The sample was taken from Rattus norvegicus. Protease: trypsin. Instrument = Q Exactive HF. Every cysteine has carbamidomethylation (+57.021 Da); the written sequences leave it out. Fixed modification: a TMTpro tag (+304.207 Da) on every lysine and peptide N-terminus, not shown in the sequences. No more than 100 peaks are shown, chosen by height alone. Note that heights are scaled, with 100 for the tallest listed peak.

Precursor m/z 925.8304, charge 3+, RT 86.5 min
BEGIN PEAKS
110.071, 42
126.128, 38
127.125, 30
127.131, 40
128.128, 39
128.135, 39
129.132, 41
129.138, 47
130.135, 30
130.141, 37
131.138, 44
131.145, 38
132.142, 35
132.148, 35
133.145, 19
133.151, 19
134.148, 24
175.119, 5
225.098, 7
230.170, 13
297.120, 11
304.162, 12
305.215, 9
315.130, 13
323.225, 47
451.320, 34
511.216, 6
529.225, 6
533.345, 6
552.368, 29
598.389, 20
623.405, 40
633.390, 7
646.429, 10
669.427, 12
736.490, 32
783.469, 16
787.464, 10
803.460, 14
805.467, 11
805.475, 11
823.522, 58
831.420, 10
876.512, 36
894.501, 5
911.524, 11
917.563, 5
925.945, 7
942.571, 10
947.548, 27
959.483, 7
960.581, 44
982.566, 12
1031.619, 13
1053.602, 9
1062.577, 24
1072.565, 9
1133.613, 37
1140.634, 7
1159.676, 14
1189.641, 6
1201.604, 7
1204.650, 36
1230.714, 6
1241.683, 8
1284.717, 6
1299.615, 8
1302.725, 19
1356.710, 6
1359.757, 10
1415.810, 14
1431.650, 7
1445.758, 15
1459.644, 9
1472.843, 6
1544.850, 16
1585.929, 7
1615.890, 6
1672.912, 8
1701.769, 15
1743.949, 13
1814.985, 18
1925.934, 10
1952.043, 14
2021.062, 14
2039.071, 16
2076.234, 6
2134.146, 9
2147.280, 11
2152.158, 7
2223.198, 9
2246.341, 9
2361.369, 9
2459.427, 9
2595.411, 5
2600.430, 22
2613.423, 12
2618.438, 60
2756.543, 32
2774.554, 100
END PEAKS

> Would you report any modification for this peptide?
Yes. On the peptide: deamidation on N8.

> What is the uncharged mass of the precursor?
The calculation (m/z − 1.00728) × 3 returns 2774.469 Da.

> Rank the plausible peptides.
  TVQTAAAN[Deamidated]AASTAATSAAQNAFK - 0.99

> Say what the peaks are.
451.320 is y1, 598.389 is y2, 669.427 is y3, 783.469 is y4, 911.524 is y5, 982.566 is y6, 1053.602 is y7, 1140.634 is y8, 1241.683 is y9, 633.390 is b3, 805.475 is b5, 876.512 is b6, 947.548 is b7, 1062.577 is b8, 1133.613 is b9, 1204.650 is b10, 894.501 is y5-17, 787.464 is b5-18, 1445.758 is b13-18, 305.215 is tag ion, 126.128 is tag reporter, 127.125 is tag reporter, 127.131 is tag reporter, 128.128 is tag reporter, 128.135 is tag reporter, 129.132 is tag reporter, 129.138 is tag reporter, 130.135 is tag reporter, 130.141 is tag reporter, 131.138 is tag reporter, 131.145 is tag reporter, 132.142 is tag reporter, 132.148 is tag reporter, 133.145 is tag reporter, 133.151 is tag reporter, 134.148 is tag reporter